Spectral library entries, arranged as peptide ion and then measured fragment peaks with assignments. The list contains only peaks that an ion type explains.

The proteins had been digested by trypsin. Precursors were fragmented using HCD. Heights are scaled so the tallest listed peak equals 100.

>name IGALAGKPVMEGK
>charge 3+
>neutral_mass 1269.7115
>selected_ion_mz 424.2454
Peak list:
102.0551 = 12% (immonium E)
104.0530 = 9% (immonium M)
129.1024 = 100% (y1-H2O)
130.0864 = 34% (y1-NH3)
143.1181 = 20% (a2)
147.1130 = 45% (y1)
171.1131 = 20% (b2)
186.1241 = 15% (y2-H2O)
204.1343 = 14% (y2)
242.1501 = 29% (b3)
579.3217 = 20% (y12++)
660.3387 = 32% (y6)
845.4572 = 11% (y8)
916.4872 = 11% (y9)
$$$$
Conf.: near certain, 99%